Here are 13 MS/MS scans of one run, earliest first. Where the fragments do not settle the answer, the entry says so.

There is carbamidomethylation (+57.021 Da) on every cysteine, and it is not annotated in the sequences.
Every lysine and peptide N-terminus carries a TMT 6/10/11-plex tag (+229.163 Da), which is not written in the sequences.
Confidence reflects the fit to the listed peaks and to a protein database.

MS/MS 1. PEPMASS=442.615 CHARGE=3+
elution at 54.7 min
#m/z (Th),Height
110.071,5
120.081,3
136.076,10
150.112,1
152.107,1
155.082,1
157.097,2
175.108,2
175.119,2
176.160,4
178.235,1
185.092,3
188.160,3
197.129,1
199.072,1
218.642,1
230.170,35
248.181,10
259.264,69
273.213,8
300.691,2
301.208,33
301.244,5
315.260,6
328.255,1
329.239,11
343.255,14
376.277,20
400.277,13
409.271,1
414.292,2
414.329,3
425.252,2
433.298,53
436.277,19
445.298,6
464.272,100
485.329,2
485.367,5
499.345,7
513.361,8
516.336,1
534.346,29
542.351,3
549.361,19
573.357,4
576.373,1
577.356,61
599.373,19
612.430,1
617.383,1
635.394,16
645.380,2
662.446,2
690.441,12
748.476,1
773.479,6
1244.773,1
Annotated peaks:
y1 +K 376.277
y2 +G 433.298
y3 +T 534.346
y4 +T 635.394
y5 +L 748.476
b1 +A 301.208
b2 +Y 464.272
b3 +I 577.356
b4 +L 690.441
y3-H2O 516.336
y4-H2O 617.383
b5-H2O 773.479
a1 273.213
a3 549.361
a4 662.446
precursor-H2O+++ 436.277
immonium Y 136.076
tag ion 230.170
Top hit: AYILTTGK via the M+1 peak
Confidence: 99%
Monoisotopic mass: 1323.8168 Da | From protein: Spore germination protein A1 (gerAA, P07868) | Protein positions: 110-117 | Taxon: Bacillus subtilis | Observed mass: 1324.823 Da (M+1 peak) | Order taken from the database: none

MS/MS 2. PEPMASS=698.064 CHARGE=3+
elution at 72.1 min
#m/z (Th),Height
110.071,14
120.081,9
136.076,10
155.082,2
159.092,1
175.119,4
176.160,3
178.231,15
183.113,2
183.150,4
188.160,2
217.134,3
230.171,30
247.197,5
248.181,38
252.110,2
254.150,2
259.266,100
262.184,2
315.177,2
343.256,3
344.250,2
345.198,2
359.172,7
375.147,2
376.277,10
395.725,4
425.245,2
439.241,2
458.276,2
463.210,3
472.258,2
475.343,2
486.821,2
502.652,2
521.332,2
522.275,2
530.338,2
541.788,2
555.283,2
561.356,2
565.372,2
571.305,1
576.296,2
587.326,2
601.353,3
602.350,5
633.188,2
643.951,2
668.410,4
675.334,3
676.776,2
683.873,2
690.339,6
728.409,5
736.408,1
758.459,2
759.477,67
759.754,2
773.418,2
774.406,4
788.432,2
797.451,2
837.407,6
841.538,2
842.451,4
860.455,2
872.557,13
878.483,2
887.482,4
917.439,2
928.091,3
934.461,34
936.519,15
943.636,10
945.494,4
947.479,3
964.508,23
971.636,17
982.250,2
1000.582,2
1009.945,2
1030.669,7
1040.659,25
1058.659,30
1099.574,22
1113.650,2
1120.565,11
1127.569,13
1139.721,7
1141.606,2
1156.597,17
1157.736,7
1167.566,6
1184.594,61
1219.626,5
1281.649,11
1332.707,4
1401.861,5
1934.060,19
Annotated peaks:
y1 +R 175.119
y4 +ACG 463.210
y5 +I 576.296
y6 +N 690.339
y7 +F 837.407
y8 +P 934.461
y10 +SV 1120.565
y11 +V 1219.626
y12 +I 1332.707
b3 +KGD 759.477
b4 +I 872.557
b5 +V 971.636
b6 +S 1058.659
b7 +V 1157.736
b9 +PF 1401.861
b10++ +N 758.459
y3-NH3 375.147
y8-NH3 917.439
b6-H2O 1040.659
b7-H2O 1139.721
a5 943.636
a6 1030.669
PFN internal 359.172
PFNI internal 472.258
immonium F 120.081
tag ion 230.171
Top hit: KGDIVSVPFNIACGR via the M+1 peak
Confidence: 99%
Monoisotopic mass: 2090.1712 Da | From protein: Glutathione-independent formaldehyde dehydrogenase (yycR, Q45604) | Protein positions: 100-114 | Taxon: Bacillus subtilis | Observed mass: 2091.170 Da (M+1 peak) | Order taken from the database: K1-D3, A12-G14

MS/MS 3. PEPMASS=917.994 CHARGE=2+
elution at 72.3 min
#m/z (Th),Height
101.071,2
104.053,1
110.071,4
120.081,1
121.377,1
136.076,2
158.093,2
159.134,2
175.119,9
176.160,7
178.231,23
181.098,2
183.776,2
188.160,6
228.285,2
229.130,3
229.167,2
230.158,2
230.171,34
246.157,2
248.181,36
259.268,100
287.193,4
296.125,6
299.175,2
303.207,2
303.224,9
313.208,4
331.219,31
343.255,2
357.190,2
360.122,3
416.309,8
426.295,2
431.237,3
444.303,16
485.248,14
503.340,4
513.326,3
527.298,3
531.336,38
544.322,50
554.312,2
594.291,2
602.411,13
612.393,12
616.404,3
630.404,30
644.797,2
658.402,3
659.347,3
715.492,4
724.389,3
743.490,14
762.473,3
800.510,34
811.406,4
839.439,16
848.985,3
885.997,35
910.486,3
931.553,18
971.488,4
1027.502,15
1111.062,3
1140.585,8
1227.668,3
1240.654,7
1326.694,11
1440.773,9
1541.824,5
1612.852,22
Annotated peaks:
y1 +R 175.119
y2 +A 246.157
y4 +GQ 431.237
y5 +L 544.322
y6 +D 659.347
b1 +T 331.219
b2 +I 444.303
b3 +S 531.336
b4 +V 630.404
b5 +I 743.490
b6 +G 800.510
b7 +M 931.553
y1-NH3 158.093
y2-NH3 229.130
y3-NH3 357.190
y5-NH3 527.298
y8-CH4SO 839.439
y10-CH4SO 1027.502
y11-CH4SO 1140.585
y13-CH4SO 1326.694
b2-H2O 426.295
b3-H2O 513.326
b4-H2O 612.393
a1 303.224
a2 416.309
a3 503.340
a4 602.411
a5 715.492
LGQ internal 299.175
PM[+15.9949]D internal 360.122
immonium Q 101.071
immonium M 104.053
tag ion 230.171
Top hit: TISVIGMPM[+15.9949]DLGQAR via the M+1 peak
Confidence: 95%
Monoisotopic mass: 1832.9691 Da | From protein: Arginase (rocF, P39138) | Protein positions: 4-18 | Taxon: Bacillus subtilis | Observed mass: 1833.973 Da (M+1 peak) | Order taken from the database: P8-M9, G12-Q13

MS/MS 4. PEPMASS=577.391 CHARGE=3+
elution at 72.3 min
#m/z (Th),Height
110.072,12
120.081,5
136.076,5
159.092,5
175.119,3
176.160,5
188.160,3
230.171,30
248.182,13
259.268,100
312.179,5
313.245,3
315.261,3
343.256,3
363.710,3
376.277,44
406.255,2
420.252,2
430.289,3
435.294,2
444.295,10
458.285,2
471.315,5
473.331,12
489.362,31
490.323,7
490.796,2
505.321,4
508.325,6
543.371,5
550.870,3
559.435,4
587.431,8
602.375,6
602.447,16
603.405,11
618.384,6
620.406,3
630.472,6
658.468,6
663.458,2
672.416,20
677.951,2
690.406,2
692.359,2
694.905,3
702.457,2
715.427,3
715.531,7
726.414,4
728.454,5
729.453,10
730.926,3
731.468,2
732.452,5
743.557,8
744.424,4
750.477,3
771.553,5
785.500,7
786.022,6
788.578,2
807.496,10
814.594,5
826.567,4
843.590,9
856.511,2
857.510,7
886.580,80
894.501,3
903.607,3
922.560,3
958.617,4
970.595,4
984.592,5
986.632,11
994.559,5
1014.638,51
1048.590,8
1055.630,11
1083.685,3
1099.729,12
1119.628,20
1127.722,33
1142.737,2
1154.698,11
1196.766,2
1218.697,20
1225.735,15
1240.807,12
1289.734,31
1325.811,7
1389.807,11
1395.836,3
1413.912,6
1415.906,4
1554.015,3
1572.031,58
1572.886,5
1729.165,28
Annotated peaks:
y1 +K 376.277
y2 +L 489.362
y3 +I 602.447
y4 +L 715.531
y5 +Q 843.590
y6 +D 958.617
y8 +AL 1142.737
b1 +K 587.431
b2 +A 658.468
b3 +L 771.553
b4 +D 886.580
b5 +Q 1014.638
b6 +L 1127.722
b7 +I 1240.807
y5-NH3 826.567
a1 559.435
a2 630.472
a3 743.557
a6 1099.729
precursor 1729.165
tag ion 230.171
Top hit: KALDQLILK via the M+1 peak
Confidence: 99%
Monoisotopic mass: 1728.1482 Da | From protein: Formate-dependent phosphoribosylglycinamide formyltransferase (purT, P39771) | Protein positions: 376-384 | Taxon: Bacillus subtilis | Observed mass: 1729.151 Da (M+1 peak) | Order taken from the database: none

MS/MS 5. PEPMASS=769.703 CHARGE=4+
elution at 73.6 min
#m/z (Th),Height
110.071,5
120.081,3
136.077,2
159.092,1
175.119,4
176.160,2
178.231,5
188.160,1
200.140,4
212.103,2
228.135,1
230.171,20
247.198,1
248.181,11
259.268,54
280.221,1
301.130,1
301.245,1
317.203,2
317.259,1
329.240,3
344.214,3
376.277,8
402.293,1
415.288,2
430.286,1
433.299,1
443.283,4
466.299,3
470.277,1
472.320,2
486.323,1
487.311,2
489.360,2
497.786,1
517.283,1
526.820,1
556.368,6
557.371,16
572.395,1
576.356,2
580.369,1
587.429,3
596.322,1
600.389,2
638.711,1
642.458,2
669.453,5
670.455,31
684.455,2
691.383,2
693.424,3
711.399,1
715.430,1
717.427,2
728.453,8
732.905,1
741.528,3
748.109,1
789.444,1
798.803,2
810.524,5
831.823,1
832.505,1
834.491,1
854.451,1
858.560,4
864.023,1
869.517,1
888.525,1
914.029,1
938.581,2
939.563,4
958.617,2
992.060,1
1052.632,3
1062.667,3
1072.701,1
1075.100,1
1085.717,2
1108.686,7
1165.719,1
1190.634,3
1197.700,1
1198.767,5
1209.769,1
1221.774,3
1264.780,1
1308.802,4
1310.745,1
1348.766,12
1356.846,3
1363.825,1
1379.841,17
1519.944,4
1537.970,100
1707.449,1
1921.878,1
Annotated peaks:
y1 +K 376.277
y3 +AE 576.356
y4 +D 691.383
y5 +Y 854.451
y7 +HK 1348.766
b1 +K 587.429
b4 +PSS 858.560
b5++ +I 486.323
b8 +LGG 1198.767
y2-H2O 487.311
immonium H 110.071
immonium Y 136.077
immonium W 159.092
tag ion 230.171
Top hit: KPSSILGGWIIN[+0.9840]HKYDAEK via the M+2 peak
Confidence: 80%
Also possible: KPSSILGGWIINHKYDAEK via the M+3 peak (confidence 10%)
The 1 Da shift has two readings: isotope or deamidation.
From protein: Spore coat protein E (cotE, P14016) | Protein positions: 31-49 | Taxon: Bacillus subtilis | Observed mass: 3074.783 Da (M+2 peak)

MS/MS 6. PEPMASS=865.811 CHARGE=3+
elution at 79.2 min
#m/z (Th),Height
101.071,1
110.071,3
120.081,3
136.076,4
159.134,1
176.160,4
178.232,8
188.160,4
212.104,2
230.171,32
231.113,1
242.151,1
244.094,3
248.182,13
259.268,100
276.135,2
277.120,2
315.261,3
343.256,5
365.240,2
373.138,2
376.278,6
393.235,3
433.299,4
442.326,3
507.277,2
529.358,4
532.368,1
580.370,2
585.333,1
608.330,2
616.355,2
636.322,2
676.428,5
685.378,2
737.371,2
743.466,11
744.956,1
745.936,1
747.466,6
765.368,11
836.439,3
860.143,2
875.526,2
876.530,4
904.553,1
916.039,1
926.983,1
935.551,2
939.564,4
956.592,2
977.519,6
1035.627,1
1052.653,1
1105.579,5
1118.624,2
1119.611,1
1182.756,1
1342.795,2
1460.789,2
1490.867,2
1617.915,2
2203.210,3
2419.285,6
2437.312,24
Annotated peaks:
y1 +K 376.278
y2 +G 433.299
y3 +V 532.368
y5 +PN 743.466
y7 +GR 956.592
y9 +LI 1182.756
y10 +C 1342.795
y12 +QF 1617.915
b1 +Y 393.235
b2 +N 507.277
b3 +E 636.322
b4 +E 765.368
b6 +VI 977.519
b7 +Q 1105.579
y7-NH3 939.564
y8-NH3 1052.653
a1 365.240
a3 608.330
a4 737.371
NEE internal 373.138
immonium Q 101.071
immonium F 120.081
immonium Y 136.076
tag ion 230.171
Top hit: YNEEVIQFCLIGRPNVGK via the M+1 peak
Confidence: 99%
Monoisotopic mass: 2593.4092 Da | From protein: GTPase Der (der, P50743) | Protein positions: 171-188 | Taxon: Bacillus subtilis | Observed mass: 2594.411 Da (M+1 peak) | Order taken from the database: V5-I6, G12-R13, P14-N15

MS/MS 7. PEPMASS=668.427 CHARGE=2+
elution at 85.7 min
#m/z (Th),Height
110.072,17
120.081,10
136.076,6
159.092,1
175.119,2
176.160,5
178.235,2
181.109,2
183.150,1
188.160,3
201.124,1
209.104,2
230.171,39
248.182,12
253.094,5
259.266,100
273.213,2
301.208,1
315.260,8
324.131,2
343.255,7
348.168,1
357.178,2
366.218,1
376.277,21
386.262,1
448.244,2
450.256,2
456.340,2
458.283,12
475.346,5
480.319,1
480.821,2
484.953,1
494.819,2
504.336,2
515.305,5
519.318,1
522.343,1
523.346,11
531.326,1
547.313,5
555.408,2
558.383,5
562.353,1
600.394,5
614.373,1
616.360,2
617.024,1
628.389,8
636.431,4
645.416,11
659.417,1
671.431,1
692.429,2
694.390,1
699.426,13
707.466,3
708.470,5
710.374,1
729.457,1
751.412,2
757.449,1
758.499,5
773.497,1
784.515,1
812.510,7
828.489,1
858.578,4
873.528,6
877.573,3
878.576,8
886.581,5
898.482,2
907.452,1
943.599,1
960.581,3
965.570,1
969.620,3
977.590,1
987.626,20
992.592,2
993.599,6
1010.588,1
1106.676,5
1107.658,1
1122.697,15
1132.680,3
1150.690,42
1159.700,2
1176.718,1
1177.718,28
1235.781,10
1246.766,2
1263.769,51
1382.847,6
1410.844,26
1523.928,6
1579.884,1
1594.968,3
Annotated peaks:
y1 +K 376.277
y2 +F 523.346
y3 +I 636.431
y4 +A 707.466
y6 +GL 877.573
b1 +I 343.255
b2 +D 458.283
b3 +G 515.305
b4 +L 628.389
b5 +A 699.426
b6 +I 812.510
a1 315.260
a4 600.394
a5 671.431
a6 784.515
precursor-NH3++ 659.417
immonium F 120.081
tag ion 230.171
y4 isotope 708.470
y6 isotope 878.576
Top hit: IDGLAIFK via the M+1 peak
Confidence: 99%
Monoisotopic mass: 1333.8375 Da | From protein: Putative spore germination protein YfkR (yfkR, O35028) | Protein positions: 211-218 | Taxon: Bacillus subtilis | Observed mass: 1334.839 Da (M+1 peak) | Order taken from the database: none

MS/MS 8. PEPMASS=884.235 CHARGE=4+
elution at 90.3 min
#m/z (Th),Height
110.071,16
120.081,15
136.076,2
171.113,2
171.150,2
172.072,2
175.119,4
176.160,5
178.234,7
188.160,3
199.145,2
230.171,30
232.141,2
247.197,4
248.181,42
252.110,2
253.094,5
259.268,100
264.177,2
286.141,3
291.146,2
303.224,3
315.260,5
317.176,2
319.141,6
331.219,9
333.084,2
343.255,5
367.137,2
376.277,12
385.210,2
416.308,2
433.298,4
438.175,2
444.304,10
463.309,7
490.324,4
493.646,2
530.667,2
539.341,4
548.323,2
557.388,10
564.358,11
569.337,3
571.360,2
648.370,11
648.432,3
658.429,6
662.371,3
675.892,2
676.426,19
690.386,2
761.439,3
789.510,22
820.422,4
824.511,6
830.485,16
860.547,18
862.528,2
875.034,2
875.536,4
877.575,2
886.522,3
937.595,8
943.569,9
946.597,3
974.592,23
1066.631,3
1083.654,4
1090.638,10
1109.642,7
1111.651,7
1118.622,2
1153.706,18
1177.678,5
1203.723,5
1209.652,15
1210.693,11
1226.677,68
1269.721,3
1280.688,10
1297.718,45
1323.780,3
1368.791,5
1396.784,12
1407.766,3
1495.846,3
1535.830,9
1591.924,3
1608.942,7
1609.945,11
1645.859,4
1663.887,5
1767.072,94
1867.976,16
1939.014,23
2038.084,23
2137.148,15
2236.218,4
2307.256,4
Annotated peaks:
y1 +R 175.119
y2 +G 232.141
y6 648.370
y8 +GD 820.422
y9 +K 1177.678
y11 +TE 1407.766
y13 +GA 1535.830
y14 +Q 1663.887
y16 +GF 1867.976
y17 +A 1939.014
y18 +V 2038.084
y19 +V 2137.148
y20 +V 2236.218
y20++ 1118.622
y21 +A 2307.256
b1 +L 343.255
b2 +F 490.324
b4 +SV 676.426
b5 +L 789.510
b6 +A 860.547
b7 +N 974.592
b8 +H 1111.651
b9 +D 1226.677
b10 +A 1297.718
b11 +V 1396.784
b12 +V 1495.846
b9-NH3 1209.652
b10-NH3 1280.688
b11-NH3++ 690.386
a1 315.260
a4 648.432
a7 946.597
a8 1083.654
a10 1269.721
a11 1368.791
AV internal 171.113
VV-CO internal 171.150
VV internal 199.145
NH internal 252.110
HD internal 253.094
DAV internal 286.141
NHD internal 367.137
DAVV internal 385.210
ANHD internal 438.175
immonium H 110.071
immonium F 120.081
tag ion 230.171
Top hit: LFSVLANHDAVVVAGFQGATEKGDTTTIGR via the M+1 peak
Confidence: 99%
Monoisotopic mass: 3531.9091 Da | From protein: Aspartokinase 1 (dapG, Q04795) | Protein positions: 126-155 | Taxon: Bacillus subtilis | Observed mass: 3532.911 Da (M+1 peak) | Order taken from the database: S3-V4, G15-F16, G18-A19, T20-E21, G23-D24, T25-I28

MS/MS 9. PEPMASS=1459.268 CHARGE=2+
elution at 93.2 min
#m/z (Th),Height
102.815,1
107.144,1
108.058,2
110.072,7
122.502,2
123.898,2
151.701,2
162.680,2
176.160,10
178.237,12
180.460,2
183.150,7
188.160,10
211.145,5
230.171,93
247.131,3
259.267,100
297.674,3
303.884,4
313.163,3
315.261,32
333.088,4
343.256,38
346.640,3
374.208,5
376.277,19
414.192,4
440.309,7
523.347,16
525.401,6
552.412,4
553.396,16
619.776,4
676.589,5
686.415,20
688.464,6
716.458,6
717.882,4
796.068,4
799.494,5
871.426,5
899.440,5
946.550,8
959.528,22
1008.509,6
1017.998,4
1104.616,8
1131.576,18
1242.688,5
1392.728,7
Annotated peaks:
y1 +K 376.277
y2 +F 523.347
y3 +Y 686.415
y4 +L 799.494
y5 +C 959.528
y7 +GD 1131.576
b1 +L 343.256
b2 +P 440.309
b3 +I 553.396
b4 +Y 716.458
b6 +TE 946.550
b8 +TG 1104.616
a1 315.261
a3 525.401
a4 688.464
PI-CO internal 183.150
PI internal 211.145
GDC internal 333.088
PIY internal 374.208
immonium H 110.072
tag ion 230.171
Top hit: LPIYTETGHHFFLGDCLYFK via the M+1 peak
Confidence: 99%
Monoisotopic mass: 2915.5086 Da | From protein: Protein-glutamine gamma-glutamyltransferase (tgl, P40746) | Protein positions: 154-173 | Taxon: Bacillus subtilis | Observed mass: 2916.521 Da (M+1 peak) | Order taken from the database: T5-E6, T7-G8, H9-L13, G14-D15

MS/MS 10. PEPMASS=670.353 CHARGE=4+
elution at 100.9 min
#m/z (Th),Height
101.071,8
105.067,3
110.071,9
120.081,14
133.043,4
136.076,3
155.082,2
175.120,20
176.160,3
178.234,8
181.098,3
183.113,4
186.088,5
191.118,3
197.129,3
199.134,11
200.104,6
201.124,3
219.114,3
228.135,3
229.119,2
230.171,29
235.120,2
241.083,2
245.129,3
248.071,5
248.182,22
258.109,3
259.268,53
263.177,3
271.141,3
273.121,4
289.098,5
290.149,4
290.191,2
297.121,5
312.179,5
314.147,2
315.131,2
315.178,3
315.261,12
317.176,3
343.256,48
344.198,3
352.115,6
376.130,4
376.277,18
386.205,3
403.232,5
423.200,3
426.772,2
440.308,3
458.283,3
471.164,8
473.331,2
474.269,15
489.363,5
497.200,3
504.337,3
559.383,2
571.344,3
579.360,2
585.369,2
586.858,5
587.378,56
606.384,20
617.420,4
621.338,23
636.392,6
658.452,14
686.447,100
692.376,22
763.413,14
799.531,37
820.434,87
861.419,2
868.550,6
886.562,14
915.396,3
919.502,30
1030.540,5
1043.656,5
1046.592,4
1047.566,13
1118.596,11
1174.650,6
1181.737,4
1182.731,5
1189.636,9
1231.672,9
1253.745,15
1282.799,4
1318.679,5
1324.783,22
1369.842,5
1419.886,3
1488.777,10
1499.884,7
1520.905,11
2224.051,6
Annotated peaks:
y1 +R 175.120
y2 +D 290.149
y3 +L 403.232
y4 +A 474.269
y5 +F 621.338
y6 +A 692.376
y7 +A 763.413
y8 +G 820.434
y9 +V 919.502
y10 +Q 1047.566
y11 +A 1118.596
y12 +A 1189.636
y13 +E 1318.679
b1 +I 343.256
b2 +P 440.308
b3 +F 587.378
b4 +V 686.447
b5 +I 799.531
b6 +S 886.562
b7 +C 1046.592
b8 +Q 1174.650
b9 +G 1231.672
b11 +QE 1488.777
y2-NH3 273.121
y3-NH3 386.205
y10-NH3 1030.540
b6-H2O 868.550
a1 315.261
a3 559.383
a4 658.452
IS-H2O internal 183.113
QG internal 186.088
AF-CO internal 191.118
AQ internal 200.104
IS internal 201.124
AF internal 219.114
QV internal 228.135
LD internal 229.119
PF internal 245.129
SC internal 248.071
QE internal 258.109
AAQ internal 271.141
CQ internal 289.098
GQE-H2O internal 297.121
QGQ internal 314.147
GQE internal 315.131
PFV internal 344.198
SCQ internal 376.130
immonium Q 101.071
immonium F 120.081
immonium C(cam) 133.043
tag ion 230.171
Top hit: IPFVISCQGQEAAQVGAAFALDR via the M+1 peak
Confidence: 99%
Monoisotopic mass: 2676.3897 Da | From protein: 2-oxoisovalerate dehydrogenase subunit alpha (bfmBAA, P37940) | Protein positions: 42-64 | Taxon: Bacillus subtilis | Observed mass: 2677.383 Da (M+1 peak) | Order taken from the database: none

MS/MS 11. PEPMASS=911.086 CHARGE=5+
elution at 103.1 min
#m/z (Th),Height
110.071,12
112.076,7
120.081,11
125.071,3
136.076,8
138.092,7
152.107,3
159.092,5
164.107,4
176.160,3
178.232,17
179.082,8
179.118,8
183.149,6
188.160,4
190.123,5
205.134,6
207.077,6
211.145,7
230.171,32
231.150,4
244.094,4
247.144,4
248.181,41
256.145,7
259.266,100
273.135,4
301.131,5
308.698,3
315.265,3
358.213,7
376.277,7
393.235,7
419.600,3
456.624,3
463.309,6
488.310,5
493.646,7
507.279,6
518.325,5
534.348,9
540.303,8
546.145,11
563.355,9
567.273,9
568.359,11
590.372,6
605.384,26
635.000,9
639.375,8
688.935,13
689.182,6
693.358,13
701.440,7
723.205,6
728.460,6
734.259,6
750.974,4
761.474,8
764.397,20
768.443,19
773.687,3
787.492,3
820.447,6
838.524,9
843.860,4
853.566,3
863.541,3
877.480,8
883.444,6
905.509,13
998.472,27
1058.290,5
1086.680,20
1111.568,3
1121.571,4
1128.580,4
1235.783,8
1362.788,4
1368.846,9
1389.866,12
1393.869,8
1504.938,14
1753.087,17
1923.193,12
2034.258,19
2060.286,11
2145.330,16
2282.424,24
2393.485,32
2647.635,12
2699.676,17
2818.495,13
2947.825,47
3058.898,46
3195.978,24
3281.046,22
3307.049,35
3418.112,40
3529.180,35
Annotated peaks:
y1 +K 376.277
y2 +S 463.309
y3 +A 534.348
y4 +A 605.384
y5 +Y 768.443
y6 +H 905.509
b1 +Y 393.235
b2 +F 540.303
b3 +V 639.375
b5 +EN[+0.9840] 883.444
b6 +D 998.472
b10++ 820.447
immonium H 110.071
immonium F 120.081
immonium Y 136.076
immonium W 159.092
tag ion 230.171
Top hit: YFVEN[+0.9840]DIKGNVINMSSVHERIPWPLFVHYAASK via the M+2 peak
Confidence: 90%
Monoisotopic mass: 4548.4236 Da | From protein: glucose 1-dehydrogenase [NAD(P)(+)] (gdh, A0A165AZV2) | Protein positions: 130-162 | Taxon: Bacillus subtilis | Observed mass: 4550.394 Da (M+2 peak) | Order taken from the database: E4-N5, I7-N10, V11-V27

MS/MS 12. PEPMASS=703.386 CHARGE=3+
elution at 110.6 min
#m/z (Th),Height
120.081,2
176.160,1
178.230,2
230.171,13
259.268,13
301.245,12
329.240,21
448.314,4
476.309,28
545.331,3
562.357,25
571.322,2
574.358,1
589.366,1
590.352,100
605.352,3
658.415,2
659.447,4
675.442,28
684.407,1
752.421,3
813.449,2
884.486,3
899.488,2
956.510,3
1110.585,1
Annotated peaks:
y5 571.322
y6 +L 684.407
y7 +E 813.449
y8 +A 884.486
b2 +FV 476.309
b3 +E 605.352
b4 +F 752.421
b5 +F 899.488
b6 +G 956.510
b8 +PG 1110.585
a2 448.314
immonium F 120.081
tag ion 230.171
Top hit: FVEFFGPGIAELPLADR via the M+1 peak
Confidence: 98%
Monoisotopic mass: 2106.1353 Da | From protein: Aconitate hydratase A (citB, P09339) | Protein positions: 291-307 | Taxon: Bacillus subtilis | Observed mass: 2107.136 Da (M+1 peak) | Order taken from the database: F1-V2, P7-G8, P13-R17

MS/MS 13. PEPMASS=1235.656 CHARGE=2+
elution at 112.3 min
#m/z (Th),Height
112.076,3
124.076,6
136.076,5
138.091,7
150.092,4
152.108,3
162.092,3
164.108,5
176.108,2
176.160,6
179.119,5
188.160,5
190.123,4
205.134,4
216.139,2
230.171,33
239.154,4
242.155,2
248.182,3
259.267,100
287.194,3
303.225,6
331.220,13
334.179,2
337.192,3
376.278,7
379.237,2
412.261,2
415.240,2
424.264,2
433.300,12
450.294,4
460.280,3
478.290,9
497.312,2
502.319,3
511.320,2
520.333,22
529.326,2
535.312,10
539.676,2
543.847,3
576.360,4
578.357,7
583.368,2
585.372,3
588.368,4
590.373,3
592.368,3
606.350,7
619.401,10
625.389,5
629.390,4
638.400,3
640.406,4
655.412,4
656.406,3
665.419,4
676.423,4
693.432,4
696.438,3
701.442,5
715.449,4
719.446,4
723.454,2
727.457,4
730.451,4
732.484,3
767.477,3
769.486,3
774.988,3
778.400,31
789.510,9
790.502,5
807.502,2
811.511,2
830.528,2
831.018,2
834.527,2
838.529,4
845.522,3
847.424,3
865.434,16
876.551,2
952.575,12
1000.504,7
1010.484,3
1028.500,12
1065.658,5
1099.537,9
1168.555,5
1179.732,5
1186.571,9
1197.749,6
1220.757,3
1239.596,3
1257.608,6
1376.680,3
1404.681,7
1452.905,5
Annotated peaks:
y1 +K 376.278
y2 +G 433.300
y3 +S 520.333
y4 +V 619.401
y5 +L 732.484
y6 +G 789.510
y7 +Y 952.575
y8 +I 1065.658
b1 +T 331.220
b2 +F 478.290
b3 +G 535.312
b4 +A 606.350
b6 +GD 778.400
b7 +S 865.434
b8 +Y 1028.500
b9 +A 1099.537
b10 +S 1186.571
b11 +A 1257.608
b12 +F 1404.681
y3-H2O 502.319
b2-H2O 460.280
b7-H2O 847.424
b8-H2O 1010.484
b10-H2O 1168.555
b11-H2O 1239.596
a1 303.225
a2 450.294
a4 578.357
a8 1000.504
a12 1376.680
IYG internal 334.179
immonium Y 136.076
tag ion 230.171
Top hit: TFGAGDSYASAFIYGLVSGK via the M+1 peak
Confidence: 99%
Monoisotopic mass: 2468.2993 Da | From protein: 5-dehydro-2-deoxygluconokinase (iolC, P42414) | Protein positions: 266-285 | Taxon: Bacillus subtilis | Observed mass: 2469.297 Da (M+1 peak) | Order taken from the database: G5-D6

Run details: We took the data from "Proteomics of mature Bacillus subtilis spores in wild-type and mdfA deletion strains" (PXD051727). Source organism: Bacillus subtilis PY79. Cleavage enzyme: trypsin. Instrument: Orbitrap Fusion.